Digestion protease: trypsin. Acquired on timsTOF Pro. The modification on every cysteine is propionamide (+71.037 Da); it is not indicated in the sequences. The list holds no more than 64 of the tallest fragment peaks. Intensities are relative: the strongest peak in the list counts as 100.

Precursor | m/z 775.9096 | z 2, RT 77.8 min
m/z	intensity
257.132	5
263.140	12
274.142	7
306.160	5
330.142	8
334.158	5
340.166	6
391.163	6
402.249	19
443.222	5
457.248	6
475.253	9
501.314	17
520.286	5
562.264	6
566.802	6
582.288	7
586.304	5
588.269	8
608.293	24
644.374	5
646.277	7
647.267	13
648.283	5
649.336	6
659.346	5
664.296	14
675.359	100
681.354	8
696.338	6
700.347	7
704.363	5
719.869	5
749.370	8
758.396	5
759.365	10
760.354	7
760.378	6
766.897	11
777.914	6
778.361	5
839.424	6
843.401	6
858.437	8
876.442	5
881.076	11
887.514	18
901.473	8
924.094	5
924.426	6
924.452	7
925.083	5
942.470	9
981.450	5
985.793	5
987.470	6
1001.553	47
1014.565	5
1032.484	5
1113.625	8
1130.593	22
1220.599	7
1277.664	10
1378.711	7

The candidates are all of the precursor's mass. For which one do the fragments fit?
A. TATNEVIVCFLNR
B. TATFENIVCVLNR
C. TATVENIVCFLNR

TATFENIVCVLNR (B).

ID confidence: 99%
Assigned peaks:
m/z 274.142: b_3+
m/z 391.163: internal-FEN
m/z 402.249: y_3+
m/z 501.314: y_4+
m/z 646.277: b_6-H2O+
m/z 647.267: b_6-NH3+
m/z 664.296: b_6+
m/z 675.359: y_5+
m/z 681.354: y_11-NH3++
m/z 759.365: b_7-H2O+
m/z 760.354: b_7-NH3+
m/z 766.897: prec-H2O++
m/z 858.437: b_8-H2O+
m/z 876.442: b_8+
m/z 887.514: y_7+
m/z 1001.553: y_8+
m/z 1032.484: b_9-H2O+
m/z 1130.593: y_9+
m/z 1277.664: y_10+
m/z 1378.711: y_11+
Probably mixed in: NSQSFFSGLFGGSSK, 2+, precursor 775.37. Ions: b_3+ 330.142, y_6+ 582.288, y_9+ 839.424, y_12+ 1220.599